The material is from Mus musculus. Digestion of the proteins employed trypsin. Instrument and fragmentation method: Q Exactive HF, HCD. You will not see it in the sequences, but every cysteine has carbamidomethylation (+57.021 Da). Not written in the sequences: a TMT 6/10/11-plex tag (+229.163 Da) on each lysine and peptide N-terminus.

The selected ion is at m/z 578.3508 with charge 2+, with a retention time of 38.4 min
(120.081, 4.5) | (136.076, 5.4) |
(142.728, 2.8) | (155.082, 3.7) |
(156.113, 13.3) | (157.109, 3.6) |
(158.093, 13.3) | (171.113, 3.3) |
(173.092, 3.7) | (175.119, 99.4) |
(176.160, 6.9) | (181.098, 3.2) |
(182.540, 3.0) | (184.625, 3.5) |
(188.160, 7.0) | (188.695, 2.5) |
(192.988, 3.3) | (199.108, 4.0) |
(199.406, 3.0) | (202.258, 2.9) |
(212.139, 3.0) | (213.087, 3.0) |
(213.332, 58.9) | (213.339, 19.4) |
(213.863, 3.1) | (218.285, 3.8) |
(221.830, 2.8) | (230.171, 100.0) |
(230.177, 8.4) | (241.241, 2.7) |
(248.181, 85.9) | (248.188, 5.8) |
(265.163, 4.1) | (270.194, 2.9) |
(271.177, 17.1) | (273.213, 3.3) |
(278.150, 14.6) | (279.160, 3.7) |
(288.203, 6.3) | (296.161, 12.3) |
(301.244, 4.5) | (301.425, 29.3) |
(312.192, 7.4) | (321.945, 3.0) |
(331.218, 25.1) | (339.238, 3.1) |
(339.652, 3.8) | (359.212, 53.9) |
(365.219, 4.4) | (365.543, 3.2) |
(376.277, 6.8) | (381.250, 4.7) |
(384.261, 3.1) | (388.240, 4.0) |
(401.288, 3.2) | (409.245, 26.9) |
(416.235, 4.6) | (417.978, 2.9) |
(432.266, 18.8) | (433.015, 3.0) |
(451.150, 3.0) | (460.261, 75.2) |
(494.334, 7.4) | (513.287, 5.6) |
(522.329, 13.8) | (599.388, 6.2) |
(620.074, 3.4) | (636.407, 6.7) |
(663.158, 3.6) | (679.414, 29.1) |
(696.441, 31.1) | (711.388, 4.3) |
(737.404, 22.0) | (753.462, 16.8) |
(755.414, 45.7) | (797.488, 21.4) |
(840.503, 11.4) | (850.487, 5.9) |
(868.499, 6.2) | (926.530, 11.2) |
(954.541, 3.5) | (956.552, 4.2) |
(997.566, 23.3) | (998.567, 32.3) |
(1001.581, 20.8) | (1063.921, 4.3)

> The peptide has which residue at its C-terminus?
Arginine (R)

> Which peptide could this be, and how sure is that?
ETPPTLIR
Match probability: 0.99
Alternative assignments: none close

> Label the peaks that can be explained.
157.109 y1-H2O+; 158.093 y1-NH3+; 171.113 int. TP-CO; 175.119 y1+; 181.098 int. TP-H2O; 199.108 int. TP; 230.171 whole tag; 270.194 y2-H2O+; 271.177 y2-NH3+; 278.150 int. TPP-H2O; 288.203 y2+; 296.161 int. TPP; 312.192 int. PTL; 331.218 a1+; 359.212 b1+; 384.261 y3-NH3+; 401.288 y3+; 409.245 int. PPTL; 432.266 a2+; 460.261 b2+; 522.329 int. PPTLI; 599.388 y5+; 679.414 y6-NH3+; 696.441 y6+; 737.404 b5-H2O+; 755.414 b5+; 797.488 y7+; 840.503 a6+; 850.487 b6-H2O+; 868.499 b6+

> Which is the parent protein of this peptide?
V-type proton ATPase 116 kDa subunit a 2 (Atp6v0a2, P15920), residues 364 to 371.

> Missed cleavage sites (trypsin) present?
No site was missed.

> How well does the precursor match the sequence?
The theoretical m/z is 578.3504, which gives an error of +0.7 ppm.